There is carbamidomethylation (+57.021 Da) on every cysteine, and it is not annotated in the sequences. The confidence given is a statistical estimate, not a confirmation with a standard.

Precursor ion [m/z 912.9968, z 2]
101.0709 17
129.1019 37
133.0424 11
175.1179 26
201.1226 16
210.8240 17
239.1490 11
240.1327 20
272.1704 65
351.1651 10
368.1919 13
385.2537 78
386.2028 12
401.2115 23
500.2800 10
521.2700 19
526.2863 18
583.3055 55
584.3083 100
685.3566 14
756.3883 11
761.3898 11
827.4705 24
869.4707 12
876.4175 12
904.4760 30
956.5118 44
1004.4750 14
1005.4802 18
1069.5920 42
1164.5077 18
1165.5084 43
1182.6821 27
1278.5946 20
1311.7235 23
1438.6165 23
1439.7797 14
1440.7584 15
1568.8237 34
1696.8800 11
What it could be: {"KQEQELLENQSIPLR": "confident, 99%"}
Mods: none
Backbone bonds with an ion: 10 of 14
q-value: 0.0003
From protein: Adenylate kinase 7-like (LOC116302742, A0A6P8IMA0)
Location: 650-664
Neutral mass: 1823.979 Da
Fragment ions: {"y3": 385.25, "y8": 956.51, "y9": 1069.59, "y13": 1568.82, "precursor-NH3^2": 904.48, "y10": 1182.68, "y1": 175.12, "y7": 827.47, "y11": 1311.72, "b2-NH3": 240.13, "immonium Q": 101.07, "SI internal": 201.12, "y12": 1439.78, "b3-H2O": 368.19, "b3": 386.20, "b7": 869.47, "y14": 1696.88, "b2-H2O": 239.15, "b6": 756.39}

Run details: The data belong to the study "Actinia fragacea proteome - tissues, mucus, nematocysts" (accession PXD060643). The sample analysed here came from Actinia fragacea. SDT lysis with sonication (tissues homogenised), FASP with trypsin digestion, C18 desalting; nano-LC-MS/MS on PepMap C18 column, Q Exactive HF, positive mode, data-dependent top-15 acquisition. Digestion enzyme: trypsin. Spectra were acquired on Q Exactive HF.